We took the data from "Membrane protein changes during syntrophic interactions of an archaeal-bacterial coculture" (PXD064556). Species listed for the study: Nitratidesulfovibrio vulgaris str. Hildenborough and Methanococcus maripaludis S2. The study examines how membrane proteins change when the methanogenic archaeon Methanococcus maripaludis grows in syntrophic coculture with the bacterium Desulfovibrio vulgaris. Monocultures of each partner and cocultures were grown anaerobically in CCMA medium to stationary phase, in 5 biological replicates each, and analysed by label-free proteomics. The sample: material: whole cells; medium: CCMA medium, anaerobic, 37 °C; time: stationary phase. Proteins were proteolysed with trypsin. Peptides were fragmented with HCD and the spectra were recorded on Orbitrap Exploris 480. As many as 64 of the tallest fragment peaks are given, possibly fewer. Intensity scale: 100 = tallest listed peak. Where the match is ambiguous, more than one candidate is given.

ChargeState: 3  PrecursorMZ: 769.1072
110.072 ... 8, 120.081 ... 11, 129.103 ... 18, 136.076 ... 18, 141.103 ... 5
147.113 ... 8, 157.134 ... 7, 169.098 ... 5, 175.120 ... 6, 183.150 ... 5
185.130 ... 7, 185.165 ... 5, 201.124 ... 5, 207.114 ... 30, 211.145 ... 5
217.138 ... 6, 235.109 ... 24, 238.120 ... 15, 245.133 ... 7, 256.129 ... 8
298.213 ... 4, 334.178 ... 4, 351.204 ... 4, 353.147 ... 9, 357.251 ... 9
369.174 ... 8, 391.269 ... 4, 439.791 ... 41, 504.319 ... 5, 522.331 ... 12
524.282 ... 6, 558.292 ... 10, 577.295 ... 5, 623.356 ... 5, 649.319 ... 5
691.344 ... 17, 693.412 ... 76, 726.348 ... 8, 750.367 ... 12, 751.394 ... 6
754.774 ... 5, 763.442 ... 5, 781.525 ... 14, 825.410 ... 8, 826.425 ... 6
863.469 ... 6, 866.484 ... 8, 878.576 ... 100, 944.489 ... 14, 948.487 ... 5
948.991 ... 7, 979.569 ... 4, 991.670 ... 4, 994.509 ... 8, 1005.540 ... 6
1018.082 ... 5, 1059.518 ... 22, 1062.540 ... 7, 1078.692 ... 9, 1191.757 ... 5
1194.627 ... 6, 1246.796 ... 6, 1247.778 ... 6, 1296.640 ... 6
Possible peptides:
#1 AYVDKNPGVDPASIPPLTLPLK (99%)
Elemental formula: C107H173N25O31; Calculated monoisotopic mass: 2304.2729 Da; Error: +11.6 ppm; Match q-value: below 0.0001; Neutral mass: 2304.300 Da; Order not fixed by the main ion series: A1-Y2, D4-K5, P7-V9, P11-A12, P16-L19, P20-L21
Assigned peaks:
110.072 ... 8 (n/a), 120.081 ... 11 (n/a), 129.103 ... 18 (y1-H2O), 136.076 ... 18 (imm. Y), 141.103 ... 5 (int. PA-CO)
147.113 ... 8 (y1), 157.134 ... 7 (n/a), 169.098 ... 5 (int. PA), 175.120 ... 6 (n/a), 183.150 ... 5 (int. IP-CO)
185.130 ... 7 (n/a), 185.165 ... 5 (n/a), 201.124 ... 5 (int. SI), 207.114 ... 30 (a2), 211.145 ... 5 (int. IP)
217.138 ... 6 (n/a), 235.109 ... 24 (b2), 238.120 ... 15 (int. PAS-H2O), 245.133 ... 7 (n/a), 256.129 ... 8 (int. PAS)
298.213 ... 4 (n/a), 334.178 ... 4 (b3), 351.204 ... 4 (n/a), 353.147 ... 9 (n/a), 357.251 ... 9 (y3)
369.174 ... 8 (n/a), 391.269 ... 4 (y7++), 439.791 ... 41 (y8++), 504.319 ... 5 (n/a), 522.331 ... 12 (int. PPLTL)
524.282 ... 6 (n/a), 558.292 ... 10 (n/a), 577.295 ... 5 (b5), 623.356 ... 5 (n/a), 649.319 ... 5 (n/a)
691.344 ... 17 (b6), 693.412 ... 76 (n/a), 726.348 ... 8 (n/a), 750.367 ... 12 (n/a), 751.394 ... 6 (n/a)
754.774 ... 5 (n/a), 763.442 ... 5 (n/a), 781.525 ... 14 (y7), 825.410 ... 8 (n/a), 826.425 ... 6 (n/a)
863.469 ... 6 (n/a), 866.484 ... 8 (n/a), 878.576 ... 100 (y8), 944.489 ... 14 (b9), 948.487 ... 5 (n/a)
948.991 ... 7 (n/a), 979.569 ... 4 (n/a), 991.670 ... 4 (y9), 994.509 ... 8 (n/a), 1005.540 ... 6 (n/a)
1018.082 ... 5 (n/a), 1059.518 ... 22 (b10), 1062.540 ... 7 (n/a), 1078.692 ... 9 (y10), 1191.757 ... 5 (n/a)
1194.627 ... 6 (n/a), 1246.796 ... 6 (y12), 1247.778 ... 6 (n/a), 1296.640 ... 6 (b13-H2O)